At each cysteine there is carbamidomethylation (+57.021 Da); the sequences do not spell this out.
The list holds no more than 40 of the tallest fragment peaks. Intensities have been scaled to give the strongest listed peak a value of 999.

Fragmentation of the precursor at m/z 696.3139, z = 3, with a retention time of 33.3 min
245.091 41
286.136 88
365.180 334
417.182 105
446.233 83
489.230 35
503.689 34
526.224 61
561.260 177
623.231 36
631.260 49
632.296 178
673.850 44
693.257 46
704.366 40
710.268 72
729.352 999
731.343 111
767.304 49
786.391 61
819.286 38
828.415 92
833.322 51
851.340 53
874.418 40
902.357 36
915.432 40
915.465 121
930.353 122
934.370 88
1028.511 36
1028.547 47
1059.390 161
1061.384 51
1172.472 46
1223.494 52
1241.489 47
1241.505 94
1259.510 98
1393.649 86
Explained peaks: {"y4": 446.233, "y5 +D": 561.260, "y6 +A": 632.296, "y7 +P": 729.352, "y7²⁺": 365.180, "y8 +V": 828.415, "y9 +S": 915.465, "y10 +I": 1028.547, "b7": 710.268, "b9 +GY": 930.353, "b10 +E": 1059.390, "b11 +I": 1172.472, "b12 +S": 1259.510, "b12-H2O": 1241.489, "a9": 902.357}
Candidate: SGYTGEDGYEISVPADAAER (strong, 90%)
Calculated mass: 2085.9127 Da; Error: +3.4 ppm; Bond coverage: 9 of 19; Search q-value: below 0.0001; Protein match: aminomethyltransferase (gcvT, A0A0H3CD57); Neutral mass: 2085.920 Da

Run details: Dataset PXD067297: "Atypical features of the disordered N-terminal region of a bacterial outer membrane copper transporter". The sample derives from Caulobacter vibrioides NA1000. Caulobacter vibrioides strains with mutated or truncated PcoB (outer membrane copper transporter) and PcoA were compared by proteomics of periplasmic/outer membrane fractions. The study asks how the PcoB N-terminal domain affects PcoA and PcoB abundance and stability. The sample was digested using trypsin. Measured on timsTOF Pro.